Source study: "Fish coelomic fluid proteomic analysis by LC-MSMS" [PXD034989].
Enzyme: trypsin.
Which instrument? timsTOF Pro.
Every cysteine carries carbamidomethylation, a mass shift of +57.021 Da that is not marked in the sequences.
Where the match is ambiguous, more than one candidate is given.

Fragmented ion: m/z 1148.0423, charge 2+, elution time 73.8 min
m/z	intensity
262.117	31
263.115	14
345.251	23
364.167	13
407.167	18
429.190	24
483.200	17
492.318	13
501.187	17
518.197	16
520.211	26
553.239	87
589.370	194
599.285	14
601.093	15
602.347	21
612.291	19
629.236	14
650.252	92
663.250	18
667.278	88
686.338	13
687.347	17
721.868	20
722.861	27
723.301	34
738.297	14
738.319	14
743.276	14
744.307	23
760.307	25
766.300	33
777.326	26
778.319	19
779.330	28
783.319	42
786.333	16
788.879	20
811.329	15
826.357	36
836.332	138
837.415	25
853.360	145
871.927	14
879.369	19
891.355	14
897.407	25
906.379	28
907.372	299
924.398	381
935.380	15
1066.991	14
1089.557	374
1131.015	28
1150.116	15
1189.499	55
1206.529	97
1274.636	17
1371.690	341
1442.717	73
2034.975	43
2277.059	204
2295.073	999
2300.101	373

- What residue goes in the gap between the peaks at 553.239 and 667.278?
  Spacing 114.039 -> asparagine (N), residue mass 114.043.

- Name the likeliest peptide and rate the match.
  FNYQNWAPGQPSNSDPFVVK (99%)

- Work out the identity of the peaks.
  b2 262.117; y3 345.251; b3-H2O 407.167; internal QNW 429.190; y4 492.318; internal NYQN 520.211; b4 553.239; y5 589.370; b5-NH3 650.252; b5 667.278; y14^2 721.868; b6-NH3 836.332; b6 853.360; y16^2 871.927; b7-H2O 906.379; b7-NH3 907.372; b7 924.398; y10 1089.557; b10-NH3 1189.499; b10 1206.529; y12 1274.636; y13 1371.690; y14 1442.717; prec 2295.073

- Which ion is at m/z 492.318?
  m/z 492.318: y4, the last 4 residues (FVVK), charge 1+.

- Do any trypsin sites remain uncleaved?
  None were missed.

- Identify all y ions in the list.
  y3, y4, y5, y10, y12, y13, y14 and y16.

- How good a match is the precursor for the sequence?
  Theoretical m/z = 1148.0451, thus error = -2.4 ppm.